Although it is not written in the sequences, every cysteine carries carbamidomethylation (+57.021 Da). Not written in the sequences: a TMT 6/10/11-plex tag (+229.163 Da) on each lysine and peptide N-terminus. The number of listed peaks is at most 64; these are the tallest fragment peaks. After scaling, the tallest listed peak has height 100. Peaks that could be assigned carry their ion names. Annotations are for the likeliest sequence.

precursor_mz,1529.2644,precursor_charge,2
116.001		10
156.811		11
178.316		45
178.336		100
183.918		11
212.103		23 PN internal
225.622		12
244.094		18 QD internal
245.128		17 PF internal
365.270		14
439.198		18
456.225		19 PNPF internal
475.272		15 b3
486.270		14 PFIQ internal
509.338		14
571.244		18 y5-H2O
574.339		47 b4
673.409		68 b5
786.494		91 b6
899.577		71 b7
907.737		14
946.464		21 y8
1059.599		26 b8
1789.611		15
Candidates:
#1 GTSVVLICPQDGMEAIPNPFIQQQDA, fairly confident
Modifications: only the fixed ones
Matched intensity: 63%
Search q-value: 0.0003
Measured neutral mass: 3056.514 Da
Residues the ladder does not order: G1-S3, P9-N18, P19-A26

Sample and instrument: The sample comes from Homo sapiens. The study tests whether reduced nicotinamide mononucleotide (NMNH) raises NAD+ and NADH more strongly than NMN and how it affects glycolysis, the TCA cycle and cell growth. Proteomics of human cultured cells treated with NMNH or control used TMT sixplex labelling, so each run holds a mix of conditions, apparently split into HPLC fractions. Sample details: material: cultured cells. The enzyme used for digestion was trypsin. These are HCD spectra acquired on Orbitrap Fusion Lumos.